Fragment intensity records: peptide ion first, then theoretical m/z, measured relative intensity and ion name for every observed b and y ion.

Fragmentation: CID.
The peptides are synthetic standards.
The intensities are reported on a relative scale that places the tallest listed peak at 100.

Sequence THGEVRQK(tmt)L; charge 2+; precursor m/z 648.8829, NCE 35
239.114=15% <b2>
387.263=5% <y4^2>
425.178=5% <b4>
436.798=52% <y5^2>
489.360=12% <y2>
524.246=12% <b5>
529.830=15% <y7^2>
583.336=12% <b8^2>
598.359=30% <y8^2>
617.418=100% <y3>
680.347=12% <b6>
773.519=10% <y4>
872.588=12% <y5>
1001.630=8% <y6>
1058.652=32% <y7>

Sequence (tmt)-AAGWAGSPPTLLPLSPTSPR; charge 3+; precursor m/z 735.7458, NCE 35
272.172=1% <y2>
372.244=2% <b2>
427.740=16% <y8^2>
484.282=5% <y9^2>
540.824=12% <y10^2>
557.304=16% <y5>
591.348=1% <y11^2>
615.345=6% <b4>
644.336=12% <y6>
686.382=7% <b5>
688.401=43% <y13^2>
743.404=4% <b6>
757.420=2% <y7>
760.428=1% <y15^2>
830.436=43% <b7>
854.473=100% <y8>
967.557=14% <y9>
1024.541=2% <b9>
1238.673=3% <b11>
1278.742=2% <y12>
1351.757=10% <b12>

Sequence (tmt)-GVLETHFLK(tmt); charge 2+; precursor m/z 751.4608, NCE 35
287.192=18% <b1>
376.276=72% <y1>
386.260=44% <b2>
387.247=5% <y4^2>
433.750=9% <b6^2>
437.771=2% <y5^2>
489.360=100% <y2>
499.344=32% <b3>
502.292=1% <y6^2>
507.285=6% <b7^2>
558.834=2% <y7^2>
563.827=2% <b8^2>
608.369=3% <y8^2>
628.387=86% <b4>
636.428=76% <y3>
729.434=87% <b5>
773.487=59% <y4>
866.493=53% <b6>
874.535=79% <y5>
1003.577=34% <y6>
1013.562=66% <b7>
1116.661=47% <y7>
1126.646=44% <b8>
1215.730=6% <y8>